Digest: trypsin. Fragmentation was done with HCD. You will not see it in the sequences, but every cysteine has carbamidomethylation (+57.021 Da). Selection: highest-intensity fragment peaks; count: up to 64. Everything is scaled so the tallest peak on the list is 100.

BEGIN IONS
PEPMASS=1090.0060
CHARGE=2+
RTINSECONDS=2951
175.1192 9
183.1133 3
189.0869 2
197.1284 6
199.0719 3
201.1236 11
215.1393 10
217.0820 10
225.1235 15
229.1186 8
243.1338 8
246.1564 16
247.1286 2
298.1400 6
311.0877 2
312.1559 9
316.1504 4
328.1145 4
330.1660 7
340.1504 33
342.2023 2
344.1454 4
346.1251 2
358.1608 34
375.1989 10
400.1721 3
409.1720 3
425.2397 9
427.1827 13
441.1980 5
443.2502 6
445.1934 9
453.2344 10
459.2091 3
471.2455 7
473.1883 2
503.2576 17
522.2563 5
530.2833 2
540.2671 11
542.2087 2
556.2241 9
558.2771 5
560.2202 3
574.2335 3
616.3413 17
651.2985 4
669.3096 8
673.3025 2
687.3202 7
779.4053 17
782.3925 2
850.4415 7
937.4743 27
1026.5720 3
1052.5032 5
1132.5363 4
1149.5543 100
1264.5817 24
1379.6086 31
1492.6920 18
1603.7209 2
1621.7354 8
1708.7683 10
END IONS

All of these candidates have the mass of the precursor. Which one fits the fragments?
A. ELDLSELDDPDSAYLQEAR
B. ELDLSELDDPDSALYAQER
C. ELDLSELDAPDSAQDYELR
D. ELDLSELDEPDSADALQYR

Chosen: A (ELDLSELDDPDSAYLQEAR). b and y ions matched: 20 for A, 17 for B, 11 for C and 11 for D.

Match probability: 99%
Annotation:
175.1192 y1
183.1133 LS-H2O internal
189.0869 SE-CO internal
199.0719 SE-H2O internal
201.1236 LS internal
215.1393 a2
217.0820 SE internal
225.1235 b2-H2O
229.1186 LD internal
243.1338 b2
246.1564 y2
298.1400 DLS-H2O internal
316.1504 DLS internal
328.1145 DDP internal
330.1660 a3
340.1504 b3-H2O
342.2023 LDL internal
344.1454 LDD internal
358.1608 b3
375.1989 y3
441.1980 LDDP internal
443.2502 a4
445.1934 DLSE internal
453.2344 b4-H2O
471.2455 b4
473.1883 ELDD internal
503.2576 y4
530.2833 a5
540.2671 b5-H2O
558.2771 b5
616.3413 y5
669.3096 b6-H2O
687.3202 b6
779.4053 y6
782.3925 b7-H2O
850.4415 y7
937.4743 y8
1052.5032 y9
1132.5363 y10-NH3
1149.5543 y10
1264.5817 y11
1379.6086 y12
1492.6920 y13
1603.7209 y14-H2O
1621.7354 y14
1708.7683 y15